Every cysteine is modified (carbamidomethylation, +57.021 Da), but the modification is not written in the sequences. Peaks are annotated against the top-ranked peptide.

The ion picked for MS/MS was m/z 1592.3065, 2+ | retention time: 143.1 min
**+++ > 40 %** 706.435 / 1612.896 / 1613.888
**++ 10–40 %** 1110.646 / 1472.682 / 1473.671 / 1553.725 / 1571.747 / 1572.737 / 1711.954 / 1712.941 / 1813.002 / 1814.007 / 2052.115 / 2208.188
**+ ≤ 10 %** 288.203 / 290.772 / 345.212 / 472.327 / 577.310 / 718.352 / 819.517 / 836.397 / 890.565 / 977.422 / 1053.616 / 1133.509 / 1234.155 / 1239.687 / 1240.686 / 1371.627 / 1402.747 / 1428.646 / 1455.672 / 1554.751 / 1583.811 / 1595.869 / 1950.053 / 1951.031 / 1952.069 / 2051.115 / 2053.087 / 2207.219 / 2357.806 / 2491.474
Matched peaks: 1613.888 = y14 isotope; 1612.896 = y14; 706.435 = y6; 1571.747 = b16; 1814.007 = y16 isotope; 1711.954 = y15; 1553.725 = b16-18; 2052.115 = y18 isotope; 1110.646 = y10; 1472.682 = b15; 1813.002 = y16; 1402.747 = y12; 2051.115 = y18; 1583.811 = precursor-17^2; 1239.687 = y11; 819.517 = y7; 2207.219 = y20; 288.203 = y2; 472.327 = y4; 1595.869 = y14-17; 977.422 = b10; 1950.053 = y17; 1133.509 = b12; 1371.627 = b14; 718.352 = b7; 890.565 = y8; 1053.616 = y9
Suggested sequence: TTGIVMDSGDGVTHTVPIYEGYALPHAILR - near certain
Mods: none; Chemical formula: C142H223N37O44S; Theoretical neutral mass: 3182.6070 Da; Share of listed intensity explained: 74%; Bond coverage: 16 of 29; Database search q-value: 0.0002

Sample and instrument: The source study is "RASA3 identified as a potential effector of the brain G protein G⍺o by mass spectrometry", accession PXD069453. Species of origin: Mus musculus. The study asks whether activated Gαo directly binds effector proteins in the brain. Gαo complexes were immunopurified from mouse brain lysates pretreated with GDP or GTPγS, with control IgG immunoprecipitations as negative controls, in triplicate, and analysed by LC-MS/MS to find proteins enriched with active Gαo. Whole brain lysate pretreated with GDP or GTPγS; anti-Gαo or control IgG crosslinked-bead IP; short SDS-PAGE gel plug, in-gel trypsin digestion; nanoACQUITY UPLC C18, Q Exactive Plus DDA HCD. Experimental condition: material: whole brain lysate immunoprecipitate; treatment: anti-Gαo IP, GTPγS; dose: 100 µM nucleotide; extract: gel plug in-gel tryptic digest. The digesting enzyme was trypsin. The instrument in this experiment was Q Exactive Plus; ions were fragmented by HCD.